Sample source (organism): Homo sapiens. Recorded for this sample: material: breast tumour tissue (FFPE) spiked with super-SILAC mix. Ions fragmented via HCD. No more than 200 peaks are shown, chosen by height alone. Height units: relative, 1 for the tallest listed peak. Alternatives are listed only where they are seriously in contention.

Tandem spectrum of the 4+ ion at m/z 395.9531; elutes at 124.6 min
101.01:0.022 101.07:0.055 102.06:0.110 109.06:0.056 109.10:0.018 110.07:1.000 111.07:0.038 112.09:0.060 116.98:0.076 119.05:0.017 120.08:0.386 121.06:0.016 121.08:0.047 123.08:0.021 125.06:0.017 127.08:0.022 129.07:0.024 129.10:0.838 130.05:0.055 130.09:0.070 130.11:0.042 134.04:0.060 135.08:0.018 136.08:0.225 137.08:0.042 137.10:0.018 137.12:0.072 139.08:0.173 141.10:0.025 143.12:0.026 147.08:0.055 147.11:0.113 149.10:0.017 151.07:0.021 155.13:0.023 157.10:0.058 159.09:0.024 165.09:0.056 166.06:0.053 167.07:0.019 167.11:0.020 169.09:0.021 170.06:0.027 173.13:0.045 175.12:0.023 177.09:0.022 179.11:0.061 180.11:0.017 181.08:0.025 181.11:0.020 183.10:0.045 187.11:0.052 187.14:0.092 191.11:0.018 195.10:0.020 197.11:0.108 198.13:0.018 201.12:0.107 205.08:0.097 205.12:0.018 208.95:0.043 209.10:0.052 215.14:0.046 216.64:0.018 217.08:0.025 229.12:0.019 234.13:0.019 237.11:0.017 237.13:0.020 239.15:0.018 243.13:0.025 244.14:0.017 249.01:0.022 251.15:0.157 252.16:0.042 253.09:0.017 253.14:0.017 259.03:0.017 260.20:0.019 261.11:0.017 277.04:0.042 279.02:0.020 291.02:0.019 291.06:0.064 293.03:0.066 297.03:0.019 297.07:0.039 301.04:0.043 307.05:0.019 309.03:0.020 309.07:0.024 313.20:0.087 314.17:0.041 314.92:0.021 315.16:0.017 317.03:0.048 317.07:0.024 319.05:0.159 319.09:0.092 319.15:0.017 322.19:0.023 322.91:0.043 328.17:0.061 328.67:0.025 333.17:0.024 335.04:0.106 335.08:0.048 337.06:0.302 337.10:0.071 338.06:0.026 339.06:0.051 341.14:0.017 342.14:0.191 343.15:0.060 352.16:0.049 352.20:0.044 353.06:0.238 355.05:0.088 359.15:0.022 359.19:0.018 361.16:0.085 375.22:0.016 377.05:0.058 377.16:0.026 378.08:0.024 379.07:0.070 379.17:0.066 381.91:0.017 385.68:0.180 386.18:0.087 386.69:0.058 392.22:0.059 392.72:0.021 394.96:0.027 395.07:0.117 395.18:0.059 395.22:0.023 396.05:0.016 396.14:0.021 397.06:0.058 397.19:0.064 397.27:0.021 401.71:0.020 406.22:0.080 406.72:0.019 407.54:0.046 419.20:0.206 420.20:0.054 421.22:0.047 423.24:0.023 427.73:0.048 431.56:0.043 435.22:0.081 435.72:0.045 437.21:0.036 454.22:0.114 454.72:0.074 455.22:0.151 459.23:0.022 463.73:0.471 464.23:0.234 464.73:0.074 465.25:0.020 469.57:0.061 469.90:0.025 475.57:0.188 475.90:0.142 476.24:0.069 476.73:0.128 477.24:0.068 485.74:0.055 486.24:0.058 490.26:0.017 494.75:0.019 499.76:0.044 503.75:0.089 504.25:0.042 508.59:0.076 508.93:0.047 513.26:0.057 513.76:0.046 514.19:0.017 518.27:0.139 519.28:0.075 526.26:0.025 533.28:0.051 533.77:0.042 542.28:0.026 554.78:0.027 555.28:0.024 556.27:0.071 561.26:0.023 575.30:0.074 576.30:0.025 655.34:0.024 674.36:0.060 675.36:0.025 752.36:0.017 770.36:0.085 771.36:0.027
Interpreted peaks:
* 110.07 = imm(H)
* 111.07 = imm(H)+i
* 112.09 = imm(R-NH3)
* 120.08 = imm(F)
* 121.08 = imm(F)+i
* 129.10 = a2
* 130.11 = a2+i
* 134.04 = y1
* 157.10 = b2
* 173.13 = int(VT-CO)
* 181.11 = int(HA-CO)
* 187.14 = int(TL-CO)
* 201.12 = int(VT)
* 205.08 = y2
* 209.10 = int(HA)
* 215.14 = int(TL)
* 237.13 = int(VH)
* 251.15 = int(LH)
* 252.16 = int(LH)+i
* 253.09 = int(HD)
* 313.20 = b3
* 322.19 = int(LHA)
* 328.17 = y6^2
* 328.67 = y6^2+i
* 342.14 = y3
* 352.16 = int(DVH)
* 352.20 = int(TLH)
* 385.68 = y7^2
* 386.18 = y7^2+i
* 406.22 = b7^2
* 406.72 = b7^2+i
* 419.20 = int(RFD)
* 420.20 = int(RFD)+i
* 423.24 = int(TLHA)
* 437.21 = y4-H2O
* 454.22 = y8^2
* 454.72 = y8^2+i
* 455.22 = y4
* 463.73 = b8^2
* 464.23 = b8^2+i
* 464.73 = b8^2+2i
* 475.57 = y12^3
* 475.90 = y12^3+i
* 476.24 = y12^3+2i
* 494.75 = y9-H2O^2
* 503.75 = y9^2
* 504.25 = y9^2+i
* 508.59 = y13^3
* 508.93 = y13^3+i
* 513.26 = b9^2
* 513.76 = b9^2+i
* 518.27 = int(VRFD)
* 519.28 = int(VRFD)+i
* 554.78 = b10-H2O^2
* 555.28 = b10-H2O^2+i
* 556.27 = y5
* 561.26 = y10^2
* 575.30 = b5
* 576.30 = b5+i
* 655.34 = y6
* 674.36 = b6
* 675.36 = b6+i
* 752.36 = y7-H2O
* 770.36 = y7
* 771.36 = y7+i
Call: GVRFDVHDVTLHAD
How sure: very strong
Mods: none | Error: +5.7 ppm | Source protein: Elongation factor 2 (EEF2, P13639) | Protein positions: 699-712 | Taxon: Homo sapiens | Neutral mass: 1579.783 Da | Residues whose order the peaks leave open: none